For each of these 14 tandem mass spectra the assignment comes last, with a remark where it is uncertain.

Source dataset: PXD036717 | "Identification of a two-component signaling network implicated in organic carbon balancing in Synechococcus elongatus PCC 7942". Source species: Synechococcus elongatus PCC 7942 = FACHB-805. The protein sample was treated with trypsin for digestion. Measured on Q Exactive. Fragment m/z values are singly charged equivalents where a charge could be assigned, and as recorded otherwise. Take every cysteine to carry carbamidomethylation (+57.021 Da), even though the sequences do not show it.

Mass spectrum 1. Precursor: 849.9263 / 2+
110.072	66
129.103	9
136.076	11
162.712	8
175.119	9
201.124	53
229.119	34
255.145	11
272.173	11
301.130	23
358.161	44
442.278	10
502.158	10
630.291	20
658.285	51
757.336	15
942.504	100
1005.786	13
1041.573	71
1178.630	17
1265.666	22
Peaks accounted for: 175.119 y1+, 272.173 y2+, 442.278 y4+, 942.504 y9+, 1041.573 y10+, 1178.630 y11+, 229.119 b2+, 358.161 b3+, 658.285 b5+, 255.145 y2-NH3+, 201.124 a2+, 630.291 a5+, 301.130 int. YH, 110.072 Imm-H, 136.076 Imm-Y
Candidate: DIEYHVGQ(deam)QSVGLPR - 0.55; DIEYHVGQQ(deam)SVGLPR - 0.40

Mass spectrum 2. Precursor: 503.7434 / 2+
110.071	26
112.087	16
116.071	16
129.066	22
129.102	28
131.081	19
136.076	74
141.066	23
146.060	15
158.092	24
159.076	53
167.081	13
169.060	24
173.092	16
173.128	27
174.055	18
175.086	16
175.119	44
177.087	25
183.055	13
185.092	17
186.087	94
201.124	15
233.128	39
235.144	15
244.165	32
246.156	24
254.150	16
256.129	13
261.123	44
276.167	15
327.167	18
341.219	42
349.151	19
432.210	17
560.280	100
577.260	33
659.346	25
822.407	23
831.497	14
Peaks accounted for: 175.119 y1+, 276.167 y2+, 577.260 y5+, 159.076 b2+, 158.092 y1-NH3+, 141.066 b2-H2O+, 131.081 a2+, 112.087 Imm-R-NH3
Candidate: ASASLN(deam)GETR - 0.50

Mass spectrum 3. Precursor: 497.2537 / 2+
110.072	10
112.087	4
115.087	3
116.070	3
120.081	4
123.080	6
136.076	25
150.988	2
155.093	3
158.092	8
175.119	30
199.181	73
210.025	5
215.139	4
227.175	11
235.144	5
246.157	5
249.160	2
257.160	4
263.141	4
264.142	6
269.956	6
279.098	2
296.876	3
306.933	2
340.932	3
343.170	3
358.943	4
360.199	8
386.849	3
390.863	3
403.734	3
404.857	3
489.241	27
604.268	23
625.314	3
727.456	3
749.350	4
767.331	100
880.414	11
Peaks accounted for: 175.119 y1+, 246.157 y2+, 360.199 y3+, 489.241 y4+, 604.268 y5+, 767.331 y6+, 880.414 y7+, 227.175 b2+, 158.092 y1-NH3+, 343.170 y3-NH3+, 199.181 a2+, 279.098 int. YN(deam), 112.087 Imm-R-NH3, 136.076 Imm-Y
Candidate: IIYN(deam)ENAR - 0.99
Elemental formula: C43H68N12O15
Intensity explained: 76%
Backbone bonds with an ion: 7 of 7

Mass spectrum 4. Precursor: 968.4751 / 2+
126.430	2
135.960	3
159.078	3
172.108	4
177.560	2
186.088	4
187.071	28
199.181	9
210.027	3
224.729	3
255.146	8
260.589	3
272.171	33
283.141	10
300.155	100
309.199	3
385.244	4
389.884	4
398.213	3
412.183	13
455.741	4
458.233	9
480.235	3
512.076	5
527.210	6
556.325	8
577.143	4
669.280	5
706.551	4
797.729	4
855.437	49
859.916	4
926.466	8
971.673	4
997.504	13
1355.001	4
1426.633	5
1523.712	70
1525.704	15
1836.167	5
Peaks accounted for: 272.171 y2+, 458.233 y4+, 855.437 y8+, 926.466 y9+, 997.504 y10+, 1523.712 y15+, 187.071 b2+, 300.155 b3+, 255.146 y2-NH3+, 159.078 a2+, 186.088 int. GQ, 283.141 int. PGQ, 412.183 int. PGQE, 527.210 int. PGQED
Candidate: GEIIPGQEDAAPSNVGQ(deam)PR - 0.70; GEIIPGQEDAAPSN(deam)VGQPR - 0.25
Organism: Synechococcus elongatus

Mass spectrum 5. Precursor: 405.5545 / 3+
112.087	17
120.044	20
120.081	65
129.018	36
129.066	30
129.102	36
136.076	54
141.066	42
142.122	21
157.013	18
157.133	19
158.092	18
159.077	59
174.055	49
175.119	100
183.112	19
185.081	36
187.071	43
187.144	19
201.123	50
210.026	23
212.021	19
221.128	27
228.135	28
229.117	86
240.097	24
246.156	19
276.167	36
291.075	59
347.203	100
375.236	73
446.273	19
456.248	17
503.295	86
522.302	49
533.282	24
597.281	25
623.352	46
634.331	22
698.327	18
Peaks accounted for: 175.119 y1+, 246.156 y2+, 347.203 y3+, 446.273 y4+, 503.295 y5+, 229.117 b2+, 456.248 b4+, 158.092 y1-NH3+, 201.123 a2+, 112.087 Imm-R-NH3
Candidate: VQ(deam)VQQQGVTAR - 0.60; VQVQ(deam)QQGVTAR - 0.25; VQVQQ(deam)QGVTAR - 0.05

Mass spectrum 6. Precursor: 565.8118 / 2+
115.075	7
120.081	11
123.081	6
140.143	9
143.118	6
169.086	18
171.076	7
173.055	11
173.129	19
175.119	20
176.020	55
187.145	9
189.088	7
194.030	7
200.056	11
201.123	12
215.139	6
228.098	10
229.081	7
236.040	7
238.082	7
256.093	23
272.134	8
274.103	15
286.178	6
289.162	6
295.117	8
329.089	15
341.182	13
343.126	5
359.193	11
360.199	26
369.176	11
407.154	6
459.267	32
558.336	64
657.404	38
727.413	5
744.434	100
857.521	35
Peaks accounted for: 175.119 y1+, 744.434 y7+, 857.521 y8+, 274.103 b3+, 200.056 b2-NH3+, 256.093 b3-H2O+, 369.176 b4-H2O+, 189.088 a2+
Candidate: SQ(deam)GINILSAAR - 0.65

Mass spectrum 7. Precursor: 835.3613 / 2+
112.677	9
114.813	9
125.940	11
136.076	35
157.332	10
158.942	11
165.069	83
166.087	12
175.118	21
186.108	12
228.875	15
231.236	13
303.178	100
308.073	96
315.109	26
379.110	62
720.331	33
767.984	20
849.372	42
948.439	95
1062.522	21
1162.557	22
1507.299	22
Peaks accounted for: 175.118 y1+, 303.178 y3+, 720.331 y7+, 849.372 y8+, 948.439 y9+, 1162.557 y11+, 308.073 b2+, 379.110 b3+
Candidate: M(ox)CAETIVETSNN(deam)GAR - 0.98
Elemental formula: C64H108N20O28S2
Intensity explained: 60%
Backbone bonds with an ion: 8 of 14
Organism: Synechococcus elongatus

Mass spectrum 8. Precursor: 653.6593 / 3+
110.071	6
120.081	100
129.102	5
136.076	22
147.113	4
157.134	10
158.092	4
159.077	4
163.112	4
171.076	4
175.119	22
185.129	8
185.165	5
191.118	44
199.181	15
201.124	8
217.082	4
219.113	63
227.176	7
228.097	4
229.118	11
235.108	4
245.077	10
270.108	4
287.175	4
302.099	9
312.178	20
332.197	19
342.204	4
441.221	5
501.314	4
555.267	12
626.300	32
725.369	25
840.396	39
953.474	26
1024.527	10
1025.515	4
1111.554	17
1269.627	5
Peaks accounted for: 175.119 y1+, 312.178 y2+, 441.221 y3+, 555.267 y4+, 626.300 y5+, 725.369 y6+, 840.396 y7+, 953.474 y8+, 1024.527 y9+, 1111.554 y10+, 1269.627 y12+, 219.113 b2+, 332.197 b3+, 158.092 y1-NH3+, 191.118 a2+, 157.134 int. AI-CO, 159.077 int. GT, 185.129 int. AI, 199.181 int. IL-CO, 201.124 int. LD-CO, 217.082 int. DE-CO, 227.176 int. IL, 229.118 int. LD, 245.077 int. DE, 302.099 int. DEG, 342.204 int. ILD, 110.071 Imm-H, 120.081 Imm-F
Candidate: FAILDEGTSALDVANEHR selected as M+1 - 0.99
Elemental formula: C84H132N24O30
Intensity explained: 89%
Backbone bonds with an ion: 13 of 17

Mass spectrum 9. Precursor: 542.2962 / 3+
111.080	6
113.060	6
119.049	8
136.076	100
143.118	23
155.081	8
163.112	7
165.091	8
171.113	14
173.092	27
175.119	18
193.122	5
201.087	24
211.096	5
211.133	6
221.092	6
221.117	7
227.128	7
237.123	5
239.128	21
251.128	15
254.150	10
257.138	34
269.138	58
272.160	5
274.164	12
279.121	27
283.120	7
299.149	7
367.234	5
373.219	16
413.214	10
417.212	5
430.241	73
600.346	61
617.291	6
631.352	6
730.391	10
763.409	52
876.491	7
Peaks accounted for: 175.119 y1+, 373.219 y3+, 430.241 y4+, 600.346 y6+, 763.409 y7+, 876.491 y8+, 201.087 b2+, 413.214 y4-NH3+, 173.092 a2+, 143.118 int. IG-CO, 155.081 int. GP, 171.113 int. IG, 221.092 int. YG, 254.150 int. GLT-H2O, 272.160 int. GLT, 136.076 Imm-Y
Candidate: AEIGLTYIYGIGPTR selected as M+1 - 0.99
Elemental formula: C75H118N18O22
Intensity explained: 62%
Backbone bonds with an ion: 7 of 14
Organism: Synechococcus elongatus

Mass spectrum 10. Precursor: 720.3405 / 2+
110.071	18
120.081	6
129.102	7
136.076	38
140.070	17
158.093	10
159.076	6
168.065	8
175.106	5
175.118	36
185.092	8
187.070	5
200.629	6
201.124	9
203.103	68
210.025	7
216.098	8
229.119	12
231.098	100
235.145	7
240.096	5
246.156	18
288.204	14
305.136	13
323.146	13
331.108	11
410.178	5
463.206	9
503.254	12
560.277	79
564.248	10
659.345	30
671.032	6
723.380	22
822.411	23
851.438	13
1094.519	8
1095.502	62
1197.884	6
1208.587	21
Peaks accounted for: 175.118 y1+, 288.204 y2+, 723.380 y6+, 851.438 y7+, 1095.502 y9+, 1208.587 y10+, 231.098 b2+, 158.093 y1-NH3+, 203.103 a2+, 159.076 int. SA, 201.124 int. LD-CO, 229.119 int. LD, 136.076 Imm-Y
Candidate: TELDEQNSAYLR selected as M+1 - 0.90
Elemental formula: C60H95N17O24
Intensity explained: 54%
Backbone bonds with an ion: 6 of 11

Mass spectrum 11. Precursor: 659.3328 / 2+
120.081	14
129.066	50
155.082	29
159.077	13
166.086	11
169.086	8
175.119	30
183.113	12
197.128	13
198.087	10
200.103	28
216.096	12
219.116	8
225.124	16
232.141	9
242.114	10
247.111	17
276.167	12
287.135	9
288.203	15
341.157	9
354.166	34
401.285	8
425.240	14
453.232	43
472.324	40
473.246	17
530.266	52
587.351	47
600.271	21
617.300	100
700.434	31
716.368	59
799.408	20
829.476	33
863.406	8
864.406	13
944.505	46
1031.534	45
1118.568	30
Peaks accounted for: 175.119 y1+, 288.203 y2+, 401.285 y3+, 472.324 y4+, 587.351 y5+, 700.434 y6+, 829.476 y7+, 944.505 y8+, 1031.534 y9+, 1118.568 y10+, 129.066 b2+, 200.103 b3+, 287.135 b4+, 159.077 int. AS, 198.087 int. GAS-H2O, 216.096 int. GAS
Candidate: AGASSDEIN(deam)AIIR - 0.99
Elemental formula: C54H92N16O22
Intensity explained: 45%
Backbone bonds with an ion: 11 of 12

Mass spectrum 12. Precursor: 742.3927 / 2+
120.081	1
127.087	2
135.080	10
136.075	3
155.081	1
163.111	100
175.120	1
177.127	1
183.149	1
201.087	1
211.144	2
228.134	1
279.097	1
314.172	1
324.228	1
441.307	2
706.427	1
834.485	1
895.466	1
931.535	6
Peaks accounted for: no ion series assigned
Candidate: unidentified

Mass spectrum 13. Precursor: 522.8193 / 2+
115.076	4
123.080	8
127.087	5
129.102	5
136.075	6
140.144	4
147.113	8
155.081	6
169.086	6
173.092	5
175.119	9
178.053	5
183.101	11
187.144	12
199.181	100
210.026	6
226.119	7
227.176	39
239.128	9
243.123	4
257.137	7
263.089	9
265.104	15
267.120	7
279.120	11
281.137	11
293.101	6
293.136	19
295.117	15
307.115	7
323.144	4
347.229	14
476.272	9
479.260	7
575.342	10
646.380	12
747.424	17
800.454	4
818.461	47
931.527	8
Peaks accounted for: 147.113 y1+, 347.229 y3+, 476.272 y4+, 575.342 y5+, 646.380 y6+, 747.424 y7+, 818.461 y8+, 227.176 b2+, 129.102 y1-H2O+, 800.454 y8-H2O+, 199.181 a2+, 155.081 int. AT-H2O, 173.092 int. AT
Candidate: LLATAVQ(deam)SLK - 0.99
Elemental formula: C47H85N11O15
Intensity explained: 55%
Backbone bonds with an ion: 7 of 9

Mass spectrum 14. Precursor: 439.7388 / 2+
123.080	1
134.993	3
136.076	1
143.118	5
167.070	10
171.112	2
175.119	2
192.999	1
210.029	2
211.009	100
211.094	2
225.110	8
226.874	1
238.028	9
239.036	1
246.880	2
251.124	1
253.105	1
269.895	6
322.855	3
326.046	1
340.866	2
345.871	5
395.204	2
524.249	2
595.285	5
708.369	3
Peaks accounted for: 175.119 y1+, 395.204 y3+, 524.249 y4+, 595.285 y5+, 708.369 y6+, 171.112 b2+, 143.118 a2+, 136.076 Imm-Y
Candidate: GLLAQ(deam)GYR - 0.85
Elemental formula: C39H63N11O12
Intensity explained: 12%
Backbone bonds with an ion: 5 of 7